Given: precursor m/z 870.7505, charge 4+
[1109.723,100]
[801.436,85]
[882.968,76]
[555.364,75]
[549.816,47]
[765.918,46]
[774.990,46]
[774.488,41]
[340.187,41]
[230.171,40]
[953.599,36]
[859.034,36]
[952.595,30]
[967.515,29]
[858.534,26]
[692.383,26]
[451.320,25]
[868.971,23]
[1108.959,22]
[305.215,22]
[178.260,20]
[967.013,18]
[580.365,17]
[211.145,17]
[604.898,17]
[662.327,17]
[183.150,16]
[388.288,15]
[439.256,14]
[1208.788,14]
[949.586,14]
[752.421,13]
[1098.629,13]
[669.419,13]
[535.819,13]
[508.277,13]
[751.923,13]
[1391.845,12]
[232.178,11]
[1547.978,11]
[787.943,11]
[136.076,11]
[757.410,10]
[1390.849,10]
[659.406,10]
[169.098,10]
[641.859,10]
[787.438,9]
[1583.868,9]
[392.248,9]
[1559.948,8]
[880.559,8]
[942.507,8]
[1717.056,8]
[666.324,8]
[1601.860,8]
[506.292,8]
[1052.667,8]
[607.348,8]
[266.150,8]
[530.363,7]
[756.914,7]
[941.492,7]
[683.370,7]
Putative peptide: [TMTpro]-SNC[Carbamidomethyl]K[TMTpro]PSTFAYPAPLEVPK[TMTpro]EK[TMTpro] (secure, 99%)
PTMs: a TMTpro tag on the N-terminus, carbamidomethylation on C3, a TMTpro tag on K4, a TMTpro tag on K18 and a TMTpro tag on K20
Matched intensity: 73%
Cleavages seen: 15 of 19
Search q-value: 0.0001
Source protein: 26S proteasome non-ATPase regulatory subunit 1 (Psmd1, Q3TXS7)
Protein positions: 804-823
Explained peaks:
| m/z | ion |
|---|---|
| 451.320 | y1 |
| 580.365 | y2 |
| 1109.723 | y4 |
| 555.364 | y4²⁺ |
| 1208.788 | y5 |
| 604.898 | y5²⁺ |
| 669.419 | y6²⁺ |
| 1547.978 | y8 |
| 774.488 | y8²⁺ |
| 858.534 | y10²⁺ |
| 392.248 | b1 |
| 506.292 | b2 |
| 666.324 | b3 |
| 1098.629 | b4 |
| 549.816 | b4²⁺ |
| 641.859 | b6²⁺ |
| 692.383 | b7²⁺ |
| 765.918 | b8²⁺ |
| 1601.860 | b9 |
| 801.436 | b9²⁺ |
| 882.968 | b10²⁺ |
| 967.013 | b12²⁺ |
| 756.914 | b8-H2O²⁺ |
| 757.410 | b8-NH3²⁺ |
| 169.098 | PA internal |
| 183.150 | PL-CO internal |
| 211.145 | PL internal |
| 266.150 | PAP internal |
| 340.187 | PLE internal |
| 439.256 | PLEV internal |
| 508.277 | PAPLE internal |
| 530.363 | K[TMTpro]P internal |
| 607.348 | PAPLEV internal |
| 659.406 | PK[TMTpro]E internal |
| 136.076 | imm Y |
| 305.215 | intact tag |
| 774.990 | y8²⁺+i |
| 859.034 | y10²⁺+i |
| 967.515 | b12²⁺+i |

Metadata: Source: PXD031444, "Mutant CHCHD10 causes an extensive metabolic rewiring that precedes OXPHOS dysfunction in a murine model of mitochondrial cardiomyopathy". The sample material stems from Mus musculus. Experimental condition: material: heart. Digestion: trypsin. Run on Orbitrap Fusion Lumos, fragmented with HCD.